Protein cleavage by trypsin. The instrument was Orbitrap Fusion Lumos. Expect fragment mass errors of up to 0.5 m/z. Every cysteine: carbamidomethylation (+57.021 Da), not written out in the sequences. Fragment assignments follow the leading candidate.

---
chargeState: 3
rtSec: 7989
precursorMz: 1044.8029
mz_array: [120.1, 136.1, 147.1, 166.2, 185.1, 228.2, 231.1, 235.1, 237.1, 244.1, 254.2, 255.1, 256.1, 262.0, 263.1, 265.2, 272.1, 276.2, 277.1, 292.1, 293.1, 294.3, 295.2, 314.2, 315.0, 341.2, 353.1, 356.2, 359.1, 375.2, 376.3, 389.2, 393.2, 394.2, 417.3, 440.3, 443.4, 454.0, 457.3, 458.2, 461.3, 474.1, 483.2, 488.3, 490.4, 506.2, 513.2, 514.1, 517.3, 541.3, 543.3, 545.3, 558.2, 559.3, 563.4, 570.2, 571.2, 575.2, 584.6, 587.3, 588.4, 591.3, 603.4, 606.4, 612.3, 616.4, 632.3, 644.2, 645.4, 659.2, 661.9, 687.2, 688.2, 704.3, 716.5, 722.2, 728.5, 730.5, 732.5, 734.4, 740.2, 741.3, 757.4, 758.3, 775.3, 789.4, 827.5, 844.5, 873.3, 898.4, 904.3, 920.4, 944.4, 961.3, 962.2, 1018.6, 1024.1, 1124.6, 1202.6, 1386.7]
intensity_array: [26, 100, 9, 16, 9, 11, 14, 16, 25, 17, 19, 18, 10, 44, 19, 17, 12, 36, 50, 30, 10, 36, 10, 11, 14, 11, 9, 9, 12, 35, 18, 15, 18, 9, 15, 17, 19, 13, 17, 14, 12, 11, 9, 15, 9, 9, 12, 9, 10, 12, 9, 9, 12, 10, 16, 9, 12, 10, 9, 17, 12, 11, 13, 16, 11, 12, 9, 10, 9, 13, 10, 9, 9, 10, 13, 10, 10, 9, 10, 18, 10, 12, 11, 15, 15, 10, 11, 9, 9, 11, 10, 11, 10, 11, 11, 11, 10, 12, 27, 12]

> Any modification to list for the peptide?
No reportable modification.

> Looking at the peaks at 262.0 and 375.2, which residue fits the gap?
Gap 113.2: leucine or isoleucine (L/I), residue mass 113.1.

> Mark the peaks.
136.1 (immonium Y) | 277.1 (y2-NH3) | 262.0 (b2) | 294.3 (y2) | 276.2 (y2-H2O) | 375.2 (b3) | 120.1 (immonium F) | 457.3 (y3) | 166.2 (y1) | 488.3 (b4) | 603.4 (b5) | 558.2 (y4) | 541.3 (y4-NH3) | 1124.6 (b9) | 1018.6 (b18++) | 961.3 (b8 or b17++) | 827.5 (y7) | 898.4 (y8) | 728.5 (y6) | 944.4 (b8-NH3) | 732.5 (b6)

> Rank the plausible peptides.
FNLLDENDYSSSYVGTDDQAAVGITYQF (99%)

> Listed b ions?
b2, b3, b4, b5, b6, b9 and b18.

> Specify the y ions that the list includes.
y1, y2, y3, y4, y6, y7 and y8.

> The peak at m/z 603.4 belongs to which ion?
Ion b5 is the peak at m/z 603.4: the first 5 residues (FNLLD), charge 1+.